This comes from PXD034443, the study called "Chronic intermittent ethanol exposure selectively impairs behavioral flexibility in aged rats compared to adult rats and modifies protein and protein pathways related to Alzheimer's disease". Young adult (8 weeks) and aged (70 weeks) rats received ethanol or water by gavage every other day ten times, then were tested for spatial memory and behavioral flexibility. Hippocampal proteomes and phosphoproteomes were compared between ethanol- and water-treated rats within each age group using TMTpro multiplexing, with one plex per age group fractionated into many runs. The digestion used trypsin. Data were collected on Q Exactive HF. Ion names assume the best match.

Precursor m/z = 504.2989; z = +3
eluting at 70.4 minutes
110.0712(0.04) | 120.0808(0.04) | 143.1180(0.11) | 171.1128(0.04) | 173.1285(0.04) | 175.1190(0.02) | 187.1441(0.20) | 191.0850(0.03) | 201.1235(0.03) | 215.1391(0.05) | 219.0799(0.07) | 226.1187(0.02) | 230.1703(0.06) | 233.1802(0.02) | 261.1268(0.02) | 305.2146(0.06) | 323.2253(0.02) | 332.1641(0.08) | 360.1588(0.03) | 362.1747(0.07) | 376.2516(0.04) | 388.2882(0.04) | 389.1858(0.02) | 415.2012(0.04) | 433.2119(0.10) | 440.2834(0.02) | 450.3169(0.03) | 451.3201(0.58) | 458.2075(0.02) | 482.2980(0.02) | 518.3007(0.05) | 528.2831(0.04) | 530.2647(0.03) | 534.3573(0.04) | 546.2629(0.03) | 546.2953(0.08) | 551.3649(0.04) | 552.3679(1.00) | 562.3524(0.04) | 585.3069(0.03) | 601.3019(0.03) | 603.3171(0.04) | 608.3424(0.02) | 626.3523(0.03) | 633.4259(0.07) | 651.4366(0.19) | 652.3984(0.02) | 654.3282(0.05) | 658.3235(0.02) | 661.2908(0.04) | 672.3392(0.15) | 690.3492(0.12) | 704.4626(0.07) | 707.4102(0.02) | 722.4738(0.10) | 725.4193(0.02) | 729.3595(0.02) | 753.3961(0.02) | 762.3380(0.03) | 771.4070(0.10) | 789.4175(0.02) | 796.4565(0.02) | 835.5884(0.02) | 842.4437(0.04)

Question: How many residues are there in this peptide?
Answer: It contains 12 residues.

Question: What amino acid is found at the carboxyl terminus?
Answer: K, that is, lysine.

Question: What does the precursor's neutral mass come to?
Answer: The m/z less the proton mass (1.00728), all multiplied by 3, is 1509.875 Da.

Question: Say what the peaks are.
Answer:
internal LG-CO: 143.1180
internal LG: 171.1128
internal VT-CO: 173.1285
a2: 187.1441
internal M[+15.9949]A-CO: 191.0850
internal VT: 201.1235
b2: 215.1391
internal M[+15.9949]A: 219.0799
internal LM[+15.9949]: 261.1268
tag ion: 305.2146
internal LM[+15.9949]A: 332.1641
b3: 362.1747
internal M[+15.9949]ALG: 389.1858
b4-H2O: 415.2012
b4: 433.2119
y1: 451.3201
b5-CH4SO: 482.2980
a5: 518.3007
b5-H2O: 528.2831
y2-H2O: 534.3573
b5: 546.2953
y2: 552.3679
b6-H2O: 585.3069
b6: 603.3171
b7-CH4SO: 626.3523
y3-H2O: 633.4259
y3: 651.4366
b7-H2O: 672.3392
b7: 690.3492
y4-H2O: 704.4626
y4: 722.4738
b8-CH4SO: 725.4193
b8-H2O: 771.4070
b8: 789.4175
b9-CH4SO: 796.4565
b9-H2O: 842.4437

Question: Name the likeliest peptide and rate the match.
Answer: TLM[+15.9949]ALGSVAVTK[+304.2071]
Assignment confidence: confident

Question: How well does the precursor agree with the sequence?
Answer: The computed m/z is 504.2993; the error is therefore -0.8 ppm.

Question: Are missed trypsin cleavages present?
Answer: No.

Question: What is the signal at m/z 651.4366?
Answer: The peak at m/z 651.4366 is assigned to y3, which represents the last 3 residues (VTK), charge 1+.